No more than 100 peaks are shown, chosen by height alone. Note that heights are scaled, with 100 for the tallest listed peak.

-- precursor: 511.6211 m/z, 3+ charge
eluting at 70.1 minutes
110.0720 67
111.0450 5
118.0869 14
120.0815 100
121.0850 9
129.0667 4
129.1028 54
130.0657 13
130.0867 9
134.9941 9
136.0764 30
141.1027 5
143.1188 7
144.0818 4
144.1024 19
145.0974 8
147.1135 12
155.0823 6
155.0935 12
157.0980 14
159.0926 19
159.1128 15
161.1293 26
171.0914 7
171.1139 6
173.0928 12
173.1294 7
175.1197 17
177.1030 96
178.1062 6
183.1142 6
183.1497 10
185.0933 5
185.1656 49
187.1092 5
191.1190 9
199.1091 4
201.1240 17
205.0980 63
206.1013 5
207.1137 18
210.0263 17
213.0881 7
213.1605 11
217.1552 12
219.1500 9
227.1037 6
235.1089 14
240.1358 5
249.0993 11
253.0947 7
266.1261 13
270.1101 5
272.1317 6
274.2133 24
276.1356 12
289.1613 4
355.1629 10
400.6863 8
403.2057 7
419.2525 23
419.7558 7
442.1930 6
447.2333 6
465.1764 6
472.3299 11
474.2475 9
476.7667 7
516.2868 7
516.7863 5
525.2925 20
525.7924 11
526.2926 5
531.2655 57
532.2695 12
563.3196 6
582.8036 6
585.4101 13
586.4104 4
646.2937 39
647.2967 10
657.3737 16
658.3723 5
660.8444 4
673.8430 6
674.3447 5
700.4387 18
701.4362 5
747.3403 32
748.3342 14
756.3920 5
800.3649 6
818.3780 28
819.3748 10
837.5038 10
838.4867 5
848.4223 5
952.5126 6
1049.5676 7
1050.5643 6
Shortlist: not identified

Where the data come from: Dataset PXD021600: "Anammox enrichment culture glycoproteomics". The study's record names Candidatus Kuenenia stuttgartensis and Candidatus Brocadia sapporoensis. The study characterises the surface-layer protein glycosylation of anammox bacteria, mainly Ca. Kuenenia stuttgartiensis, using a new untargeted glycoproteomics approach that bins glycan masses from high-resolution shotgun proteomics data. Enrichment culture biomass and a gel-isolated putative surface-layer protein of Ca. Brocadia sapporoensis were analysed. Sample conditions: material: enrichment culture biomass. The digestion used trypsin. Peptides were fragmented with HCD and the spectra were recorded on Q Exactive.